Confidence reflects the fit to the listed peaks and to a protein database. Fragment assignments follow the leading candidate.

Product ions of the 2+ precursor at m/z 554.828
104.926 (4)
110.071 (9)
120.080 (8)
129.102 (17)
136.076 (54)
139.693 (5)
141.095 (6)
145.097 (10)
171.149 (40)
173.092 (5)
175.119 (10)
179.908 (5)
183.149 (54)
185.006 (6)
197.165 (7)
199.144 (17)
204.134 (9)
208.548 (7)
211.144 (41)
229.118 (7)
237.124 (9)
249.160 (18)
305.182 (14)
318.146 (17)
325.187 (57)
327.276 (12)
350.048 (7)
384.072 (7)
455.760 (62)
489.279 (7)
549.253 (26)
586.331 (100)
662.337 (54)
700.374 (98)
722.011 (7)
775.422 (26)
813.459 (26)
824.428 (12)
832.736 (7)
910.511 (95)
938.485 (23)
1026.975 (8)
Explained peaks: 175.12 is y1, 489.28 is y4, 586.33 is y5, 700.37 is y6, 813.46 is y7, 910.51 is y8, 455.76 is y8 2+, 199.14 is b2, 171.15 is a2, 183.15 is PL-CO internal, 211.14 is PL internal, 325.19 is PLN internal
Peptide: VVPLNPVTNR - 99%
Calculated monoisotopic mass: 1107.6400 Da
Share of listed intensity explained: 60%
Order not shown by the fragments: V7-N9
Probably co-isolated: ATYLIDETGK/2 at m/z 555.79, with 173.09 is b2, 204.13 is y2, 305.18 is y3, 549.25 is y5, 662.34 is y6, 775.42 is y7, 938.49 is y8

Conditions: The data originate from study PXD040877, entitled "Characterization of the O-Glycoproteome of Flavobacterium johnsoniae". The sample is from Flavobacterium johnsoniae UW101. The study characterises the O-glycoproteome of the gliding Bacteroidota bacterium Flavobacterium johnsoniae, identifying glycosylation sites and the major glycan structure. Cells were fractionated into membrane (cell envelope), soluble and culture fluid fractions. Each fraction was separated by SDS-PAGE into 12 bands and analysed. Sample conditions: strain: UW101; extract: SDS-PAGE gel bands, trypsin digest. The proteins underwent trypsin digestion. Instrument of acquisition: Orbitrap Fusion Lumos.